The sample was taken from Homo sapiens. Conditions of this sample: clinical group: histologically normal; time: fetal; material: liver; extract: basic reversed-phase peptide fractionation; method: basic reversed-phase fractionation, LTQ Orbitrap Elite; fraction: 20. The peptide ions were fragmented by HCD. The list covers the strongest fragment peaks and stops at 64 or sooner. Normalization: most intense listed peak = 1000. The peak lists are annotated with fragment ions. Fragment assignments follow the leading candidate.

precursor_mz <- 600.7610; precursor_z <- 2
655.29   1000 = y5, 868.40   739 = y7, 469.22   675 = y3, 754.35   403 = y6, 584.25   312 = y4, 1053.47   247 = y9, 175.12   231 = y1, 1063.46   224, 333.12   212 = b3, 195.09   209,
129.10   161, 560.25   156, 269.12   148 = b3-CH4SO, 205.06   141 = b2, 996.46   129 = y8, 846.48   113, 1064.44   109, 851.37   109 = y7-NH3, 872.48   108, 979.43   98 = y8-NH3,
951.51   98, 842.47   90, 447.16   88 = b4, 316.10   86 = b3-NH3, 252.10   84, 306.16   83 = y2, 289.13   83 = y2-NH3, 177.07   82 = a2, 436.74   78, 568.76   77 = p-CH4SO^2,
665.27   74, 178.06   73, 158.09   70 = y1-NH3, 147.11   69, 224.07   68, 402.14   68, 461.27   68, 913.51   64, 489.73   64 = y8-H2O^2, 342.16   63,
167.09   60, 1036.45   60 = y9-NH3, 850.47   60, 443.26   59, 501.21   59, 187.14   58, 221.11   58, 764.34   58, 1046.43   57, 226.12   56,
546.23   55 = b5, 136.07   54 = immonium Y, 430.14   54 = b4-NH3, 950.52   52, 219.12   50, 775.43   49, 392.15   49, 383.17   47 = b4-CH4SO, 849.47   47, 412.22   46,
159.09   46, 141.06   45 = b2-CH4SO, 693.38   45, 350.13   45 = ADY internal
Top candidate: M(ox)GQNVADYMR (99%)
Modifications: oxidation on M1
Calculated monoisotopic mass: 1199.5063 Da
Precursor error: +0.9 ppm
Explained intensity: 65%
Cleavages seen: 9 of 9
Source protein: Large ribosomal subunit protein uL18 (RPL5, P46777)
Protein's organism: Homo sapiens
Order not shown by the fragments: none